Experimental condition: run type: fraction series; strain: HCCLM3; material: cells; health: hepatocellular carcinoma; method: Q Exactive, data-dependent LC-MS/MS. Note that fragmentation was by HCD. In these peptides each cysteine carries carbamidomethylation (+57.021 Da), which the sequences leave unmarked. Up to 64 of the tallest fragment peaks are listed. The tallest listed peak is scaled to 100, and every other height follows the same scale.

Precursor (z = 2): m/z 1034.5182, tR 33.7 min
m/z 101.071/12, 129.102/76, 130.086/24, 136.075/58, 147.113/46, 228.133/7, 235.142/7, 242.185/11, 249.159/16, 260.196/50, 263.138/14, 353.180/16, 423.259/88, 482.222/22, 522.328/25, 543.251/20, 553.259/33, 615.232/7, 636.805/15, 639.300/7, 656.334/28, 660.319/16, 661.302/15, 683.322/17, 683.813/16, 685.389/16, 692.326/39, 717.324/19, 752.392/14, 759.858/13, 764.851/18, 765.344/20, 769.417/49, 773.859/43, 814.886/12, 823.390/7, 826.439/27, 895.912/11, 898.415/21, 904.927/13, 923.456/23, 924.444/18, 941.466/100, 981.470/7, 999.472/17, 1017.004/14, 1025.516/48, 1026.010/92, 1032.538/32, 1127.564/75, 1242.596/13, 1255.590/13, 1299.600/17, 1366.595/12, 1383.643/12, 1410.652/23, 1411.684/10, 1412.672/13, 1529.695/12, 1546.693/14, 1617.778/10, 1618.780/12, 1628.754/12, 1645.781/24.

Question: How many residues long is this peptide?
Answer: It has 17 residues.

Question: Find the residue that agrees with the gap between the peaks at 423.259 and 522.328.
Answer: The two peaks differ by 99.069; this matches valine (V), residue mass 99.068.

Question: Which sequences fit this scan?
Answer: QREEIIGN(deam)GEQQYVYLK
Posterior probability: 0.99

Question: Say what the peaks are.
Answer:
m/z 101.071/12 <a1>, 129.102/76 <y1-H2O>, 130.086/24 <y1-NH3>, 136.075/58 <imm(Y)>, 147.113/46 <y1>, 228.133/7 <none>, 235.142/7 <internal-YV-CO>, 242.185/11 <y2-H2O>, 249.159/16 <none>, 260.196/50 <y2>, 263.138/14 <internal-YV>, 353.180/16 <none>, 423.259/88 <y3>, 482.222/22 <none>, 522.328/25 <y4>, 543.251/20 <b4>, 553.259/33 <none>, 615.232/7 <none>, 636.805/15 <none>, 639.300/7 <none>, 656.334/28 <b5>, 660.319/16 <none>, 661.302/15 <none>, 683.322/17 <b12-H2O++>, 683.813/16 <b12-NH3++>, 685.389/16 <y5>, 692.326/39 <b12++>, 717.324/19 <none>, 752.392/14 <b6-NH3>, 759.858/13 <none>, 764.851/18 <b13-H2O++>, 765.344/20 <b13-NH3++>, 769.417/49 <b6>, 773.859/43 <b13++>, 814.886/12 <b14-NH3++>, 823.390/7 <b14++>, 826.439/27 <b7>, 895.912/11 <b15-H2O++>, 898.415/21 <none>, 904.927/13 <b15++>, 923.456/23 <b8-H2O>, 924.444/18 <b8-NH3>, 941.466/100 <b8>, 981.470/7 <none>, 999.472/17 <none>, 1017.004/14 <none>, 1025.516/48 <p-H2O++>, 1026.010/92 <p-NH3++>, 1032.538/32 <none>, 1127.564/75 <y9>, 1242.596/13 <y10>, 1255.590/13 <b11>, 1299.600/17 <none>, 1366.595/12 <none>, 1383.643/12 <b12>, 1410.652/23 <none>, 1411.684/10 <none>, 1412.672/13 <none>, 1529.695/12 <b13-NH3>, 1546.693/14 <none>, 1617.778/10 <a14>, 1618.780/12 <a14 M+1>, 1628.754/12 <b14-NH3>, 1645.781/24 <b14>.

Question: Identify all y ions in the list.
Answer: y1, y2, y3, y4, y5, y9 and y10.

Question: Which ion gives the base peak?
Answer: The peak at m/z 941.466 comes from b8, that is, the first 8 residues (QREEIIGN), charge 1+.